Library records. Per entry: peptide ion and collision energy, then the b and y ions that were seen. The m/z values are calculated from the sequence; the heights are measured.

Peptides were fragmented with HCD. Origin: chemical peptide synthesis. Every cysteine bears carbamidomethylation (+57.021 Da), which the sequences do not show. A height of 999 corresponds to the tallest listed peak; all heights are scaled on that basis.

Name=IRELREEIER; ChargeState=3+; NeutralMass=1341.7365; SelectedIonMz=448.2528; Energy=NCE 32
ProductMz	RelativeIntensity	assignment
675.331	464	y5
584.820	605	b9++
546.288	373	y4
537.283	757	y8++
520.298	242	b8++
512.319	151	b4
472.762	999	y7++
463.756	717	b7++
417.246	474	y3
416.220	50	y6++
399.235	504	b3
334.714	282	b5++
304.162	222	y2
270.192	394	b2
175.119	838	y1

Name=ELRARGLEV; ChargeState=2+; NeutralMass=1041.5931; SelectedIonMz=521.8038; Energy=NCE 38
ProductMz	RelativeIntensity	assignment
644.373	360	y6
626.373	30	b5
573.336	80	y5
470.272	40	b4
463.264	879	b8++
457.283	999	y8++
400.741	70	y7++
399.235	260	b3
398.743	200	b7++
360.213	20	y3
342.201	160	b6++
313.690	220	b5++
247.129	50	y2
243.134	120	b2
118.086	370	y1

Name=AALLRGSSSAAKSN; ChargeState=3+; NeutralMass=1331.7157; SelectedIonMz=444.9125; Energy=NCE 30
ProductMz	RelativeIntensity	assignment
914.505	140	b10
843.468	480	b9
756.436	40	b8
669.404	40	b7
631.347	340	y13++
595.828	999	y12++
577.294	130	y6
539.286	519	y11++
490.262	200	y5
482.744	140	y10++
422.238	40	b9++
419.225	330	y4
348.188	230	y3
256.166	50	b3
220.093	140	y2
143.081	450	b2
133.061	40	y1

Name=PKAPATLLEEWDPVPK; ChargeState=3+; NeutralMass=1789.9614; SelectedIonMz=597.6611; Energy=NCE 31
ProductMz	RelativeIntensity	assignment
1351.689	20	b12
1112.562	140	y9
1050.583	70	b10
999.478	460	y8
921.540	70	b9
870.436	420	y7
792.498	130	b8
783.414	20	y14++
747.896	10	y13++
741.393	380	y6
724.875	10	b13++
699.369	20	y12++
679.414	589	b7
676.348	100	b12++
613.327	10	y10++
566.330	190	b6
556.785	20	y9++
555.314	190	y5
525.795	60	b10++
465.282	10	b5
461.274	80	b9++
440.287	749	y4
396.753	110	b8++
394.245	20	b4
371.200	40	y6++
343.234	30	y3
340.211	140	b7++
297.192	70	b3
283.668	30	b6++
244.166	999	y2
226.155	210	b2
147.113	130	y1

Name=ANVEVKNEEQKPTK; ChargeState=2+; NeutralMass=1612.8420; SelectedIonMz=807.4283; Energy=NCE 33
ProductMz	RelativeIntensity	assignment
1428.769	20	y12
1329.701	120	y11
1269.643	160	b11
1200.658	170	y10
1141.548	70	b10
1101.590	340	y9
1013.490	60	b9
973.495	330	y8
884.447	60	b8
859.452	90	y7
771.910	40	y13++
755.405	50	b7
734.376	20	b13++
730.409	80	y6
714.888	150	y12++
683.852	40	b12++
665.354	100	y11++
641.362	20	b6
600.833	130	y10++
551.299	50	y9++
513.267	150	b5
473.308	160	y4
414.198	450	b4
345.213	999	y3
285.156	400	b3
248.160	100	y2
186.087	619	b2
147.113	110	y1